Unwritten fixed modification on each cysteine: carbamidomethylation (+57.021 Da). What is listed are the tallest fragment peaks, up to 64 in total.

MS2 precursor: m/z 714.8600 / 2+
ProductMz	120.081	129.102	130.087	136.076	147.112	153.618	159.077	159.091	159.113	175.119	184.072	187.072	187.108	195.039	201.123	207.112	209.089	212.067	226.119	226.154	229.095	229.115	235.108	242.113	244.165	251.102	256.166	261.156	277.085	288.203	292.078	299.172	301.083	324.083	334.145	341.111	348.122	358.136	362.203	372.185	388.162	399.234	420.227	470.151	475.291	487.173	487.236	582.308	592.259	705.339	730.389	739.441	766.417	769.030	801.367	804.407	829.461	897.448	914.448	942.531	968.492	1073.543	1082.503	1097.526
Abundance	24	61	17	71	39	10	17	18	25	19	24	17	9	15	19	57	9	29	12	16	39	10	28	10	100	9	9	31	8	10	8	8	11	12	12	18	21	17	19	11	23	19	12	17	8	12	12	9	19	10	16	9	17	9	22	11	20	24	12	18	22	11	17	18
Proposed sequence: NNEELVNSWVPK, probability 99%
PTMs: none; Molecular formula: C63H97N17O21; Calculated monoisotopic mass: 1427.7045 Da; Explained intensity: 36%; Backbone bonds with an ion: 7 of 11; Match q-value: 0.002; Observed mass: 1427.705 Da
Fragment assignments: 147.112 y1+; 244.165 y2+; 730.389 y6+; 829.461 y7+; 942.531 y8+; 229.095 b2+; 358.136 b3+; 487.173 b4+; 129.102 y1-H2O+; 130.087 y1-NH3+; 226.154 y2-H2O+; 212.067 b2-NH3+; 341.111 b3-NH3+; 470.151 b4-NH3+; 388.162 internal NSW; 159.091 immonium W

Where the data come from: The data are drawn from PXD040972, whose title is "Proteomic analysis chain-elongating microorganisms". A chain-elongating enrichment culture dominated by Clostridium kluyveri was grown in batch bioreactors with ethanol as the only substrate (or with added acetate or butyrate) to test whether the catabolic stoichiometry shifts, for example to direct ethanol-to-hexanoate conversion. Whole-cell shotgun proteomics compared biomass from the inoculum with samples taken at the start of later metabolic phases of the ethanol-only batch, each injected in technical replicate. Sample details: organism: Clostridium kluyveri-dominated enrichment culture; material: cell pellet; medium: mineral medium. Enzyme: trypsin. The instrument was Q Exactive, and the fragmentation method was HCD.